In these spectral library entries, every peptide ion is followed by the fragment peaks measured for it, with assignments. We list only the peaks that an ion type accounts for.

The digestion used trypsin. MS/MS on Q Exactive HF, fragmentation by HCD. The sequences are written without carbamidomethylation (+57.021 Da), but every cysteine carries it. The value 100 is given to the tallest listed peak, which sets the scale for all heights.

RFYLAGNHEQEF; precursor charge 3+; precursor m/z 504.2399
120.081=100.0% "F immonium"
136.076=22.7% "Y immonium"
166.086=48.1% "y1"
277.118=11.0% "y2-H2O"
467.238=28.0% "b3"
480.246=15.5% "b8++"
544.767=31.5% "b9++"
580.323=23.6% "b4"
608.797=18.9% "b10++"
822.430=34.1% "b7"
Certainty: confident, 99%

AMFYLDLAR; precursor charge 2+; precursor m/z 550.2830
120.081=90.5% "F immonium"
136.076=27.2% "Y immonium"
175.090=80.4% "a2"
175.118=19.5% "y1"
203.085=41.7% "b2"
246.157=5.1% "y2"
283.144=33.2% "int. FY-CO"
294.181=20.3% "y5++"
311.139=11.8% "int. FY"
350.154=11.0% "b3"
359.240=34.8% "y3"
392.183=5.3% "int. YLD"
457.239=4.5% "y4-NH3"
474.267=33.8% "y4"
539.247=4.3% "int. FYLD"
587.351=73.0% "y5"
750.412=87.7% "y6"
897.481=100.0% "y7"
Certainty: confident, 99%